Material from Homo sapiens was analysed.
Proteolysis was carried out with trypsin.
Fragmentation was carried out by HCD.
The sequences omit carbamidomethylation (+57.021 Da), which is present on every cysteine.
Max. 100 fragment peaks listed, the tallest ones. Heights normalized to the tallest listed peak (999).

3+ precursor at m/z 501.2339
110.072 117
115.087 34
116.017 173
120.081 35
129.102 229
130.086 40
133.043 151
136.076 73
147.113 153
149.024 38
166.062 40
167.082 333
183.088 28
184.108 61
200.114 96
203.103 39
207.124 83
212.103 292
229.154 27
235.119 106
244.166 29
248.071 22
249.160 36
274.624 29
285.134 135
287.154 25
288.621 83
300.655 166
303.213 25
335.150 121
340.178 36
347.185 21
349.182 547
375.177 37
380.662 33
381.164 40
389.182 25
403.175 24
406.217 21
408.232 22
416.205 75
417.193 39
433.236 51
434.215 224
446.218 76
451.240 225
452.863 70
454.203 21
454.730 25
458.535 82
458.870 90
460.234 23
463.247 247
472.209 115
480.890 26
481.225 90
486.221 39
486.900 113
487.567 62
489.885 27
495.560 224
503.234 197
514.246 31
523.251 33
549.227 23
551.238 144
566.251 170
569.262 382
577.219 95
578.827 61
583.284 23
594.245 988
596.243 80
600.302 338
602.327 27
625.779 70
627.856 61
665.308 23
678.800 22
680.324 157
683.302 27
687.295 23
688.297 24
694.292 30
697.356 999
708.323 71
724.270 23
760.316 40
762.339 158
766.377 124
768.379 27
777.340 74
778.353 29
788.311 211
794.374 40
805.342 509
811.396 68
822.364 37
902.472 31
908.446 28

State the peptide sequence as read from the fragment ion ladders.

Neutral precursor mass: 1500.680 Da, from m/z 501.2339 at charge 3+.

y ions read from the C-terminal end; the starting point is water plus a proton (19.018):
y1 147.113: +128.095 = K
y2 303.213: +156.100 = R
y3 463.247: +160.034 = C(+57.02)
y4 600.302: +137.055 = H
y5 697.356: +97.054 = P
y6 811.396: +114.040 = N
y7 908.446: +97.050 = P
Interval from the last y ion to the full peptide (MH+): 593.24 = a gap, left open

b series, reading in from the N-terminus, initial value a proton (1.007):
b(n) 200.114: +199.107 = perhaps A + Q (order unknown)
b(n) 347.185: +147.071 = F
b(n) 434.215: +87.030 = S
b(n) 594.245: +160.030 = C(+57.02)
b(n) 805.342: +211.097 = perhaps N + P (order unknown)

Combined: <gap 199.107>FSCPNPHCRK. These steps give only the mass of each gap.

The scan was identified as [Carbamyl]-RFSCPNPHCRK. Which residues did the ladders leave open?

[Carbamyl]-R weighs 199.107, for the gap of 199.107.
Its calculated mass is 1500.683 Da, and the precursor gives 1500.680.

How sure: almost certain
Peak labels: 110.072 Imm-H, 120.081 Imm-F, 129.102 y(1)-H2O, 130.086 y(1)-NH3, 133.043 Imm-C(cam), 147.113 y(1), 184.108 PN-CO internal, 200.114 b(1), 207.124 PH-CO internal, 212.103 PN internal, 235.119 PH internal, 248.071 SC internal, 288.621 b(4)-H2O++, 300.655 y(4)++, 303.213 y(2), 347.185 b(2), 349.182 y(5)++, 403.175 b(6)++, 406.217 a(3), 416.205 b(3)-H2O, 417.193 b(3)-NH3, 434.215 b(3), 446.218 y(3)-NH3, 454.730 y(7)++, 463.247 y(3), 495.560 precursor-NH3+++, 566.251 a(4), 577.219 b(4)-NH3, 594.245 b(4), 600.302 y(4), 680.324 y(5)-NH3, 697.356 y(5), 788.311 b(6)-NH3, 794.374 y(6)-NH3, 805.342 b(6), 811.396 y(6), 908.446 y(7)